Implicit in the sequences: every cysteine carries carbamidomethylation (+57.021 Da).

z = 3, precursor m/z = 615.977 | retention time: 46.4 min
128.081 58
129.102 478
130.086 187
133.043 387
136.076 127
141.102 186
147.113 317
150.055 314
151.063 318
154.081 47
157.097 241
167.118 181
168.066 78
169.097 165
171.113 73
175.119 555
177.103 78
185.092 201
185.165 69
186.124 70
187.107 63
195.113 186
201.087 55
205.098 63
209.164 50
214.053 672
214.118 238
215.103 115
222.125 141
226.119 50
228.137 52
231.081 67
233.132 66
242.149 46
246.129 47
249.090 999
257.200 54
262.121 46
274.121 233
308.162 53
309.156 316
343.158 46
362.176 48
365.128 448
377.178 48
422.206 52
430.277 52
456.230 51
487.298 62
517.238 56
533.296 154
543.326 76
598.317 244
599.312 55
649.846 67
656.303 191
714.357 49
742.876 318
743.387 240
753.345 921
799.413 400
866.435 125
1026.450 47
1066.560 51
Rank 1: TM[+15.9949]IGETNPAESRPGTIR, probability 0.90
Modified residues: oxidation on M2
Chemical formula: C75H128N24O28S
Monoisotopic mass: 1844.9051 Da
Cleavages seen: 7 of 16
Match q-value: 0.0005
Protein match: Nucleoside diphosphate kinase (LOC100229249, A0A674GSY0)
Protein positions: 135-151
Taxon: Taeniopygia guttata
Precursor neutral mass: 1844.909 Da
Peak identities: {"175.119": "y1", "543.326": "y5", "599.312": "y11++", "649.846": "y12++", "714.357": "y13++", "742.876": "y14++", "799.413": "y15++", "249.090": "b2", "362.176": "b3", "186.124": "y3-H2O++", "1066.560": "y10-NH3", "533.296": "y10-H2O++", "185.092": "b2-CH4SO", "231.081": "b2-H2O"}

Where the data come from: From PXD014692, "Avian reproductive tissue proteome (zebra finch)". Sample from Taeniopygia guttata. The sample: run type: fraction series; extract: RIPA buffer protein extract, SDS-PAGE in-gel tryptic digest. Proteolysis: trypsin. Acquired on Q Exactive with HCD.